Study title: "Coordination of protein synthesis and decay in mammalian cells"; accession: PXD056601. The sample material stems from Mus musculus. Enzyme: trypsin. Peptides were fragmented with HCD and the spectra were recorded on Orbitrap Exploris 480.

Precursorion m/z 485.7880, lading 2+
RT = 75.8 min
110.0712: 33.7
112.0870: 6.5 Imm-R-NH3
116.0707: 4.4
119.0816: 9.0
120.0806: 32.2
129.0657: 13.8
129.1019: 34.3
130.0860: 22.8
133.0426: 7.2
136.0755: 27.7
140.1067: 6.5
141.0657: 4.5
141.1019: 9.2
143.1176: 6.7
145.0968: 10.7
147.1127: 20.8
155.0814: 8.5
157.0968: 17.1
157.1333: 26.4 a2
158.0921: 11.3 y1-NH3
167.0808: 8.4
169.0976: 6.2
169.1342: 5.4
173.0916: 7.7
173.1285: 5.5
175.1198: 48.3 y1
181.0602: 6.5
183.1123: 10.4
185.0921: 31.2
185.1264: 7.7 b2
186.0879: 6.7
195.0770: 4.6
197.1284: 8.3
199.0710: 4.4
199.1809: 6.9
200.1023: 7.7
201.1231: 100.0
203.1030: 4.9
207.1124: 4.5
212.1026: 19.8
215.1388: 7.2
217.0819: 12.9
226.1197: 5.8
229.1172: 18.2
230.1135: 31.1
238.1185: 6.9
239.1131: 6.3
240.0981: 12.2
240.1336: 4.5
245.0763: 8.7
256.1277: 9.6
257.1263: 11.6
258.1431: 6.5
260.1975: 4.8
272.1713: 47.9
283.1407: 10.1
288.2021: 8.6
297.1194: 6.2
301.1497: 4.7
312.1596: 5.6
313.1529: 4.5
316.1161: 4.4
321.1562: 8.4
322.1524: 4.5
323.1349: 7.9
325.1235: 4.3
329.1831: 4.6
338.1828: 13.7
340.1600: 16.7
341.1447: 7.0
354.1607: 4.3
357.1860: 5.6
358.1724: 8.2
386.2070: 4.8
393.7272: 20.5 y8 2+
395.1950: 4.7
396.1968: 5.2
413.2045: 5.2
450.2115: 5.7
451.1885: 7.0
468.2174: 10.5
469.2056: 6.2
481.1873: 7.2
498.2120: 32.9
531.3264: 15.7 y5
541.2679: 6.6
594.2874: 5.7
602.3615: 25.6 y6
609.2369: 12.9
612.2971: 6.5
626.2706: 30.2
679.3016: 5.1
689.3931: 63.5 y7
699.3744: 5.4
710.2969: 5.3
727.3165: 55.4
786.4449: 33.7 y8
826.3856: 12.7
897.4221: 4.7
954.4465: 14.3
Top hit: ALPSASLVGR
Assignment confidence: high
Modifications: none | Chemical formula: C42H75N13O13 | Precursor error: +0.7 ppm | Cleavages seen: 5 of 9 | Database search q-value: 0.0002 | Neutral mass: 969.561 Da | Residues whose order the peaks leave open: A1-L2, S6-G9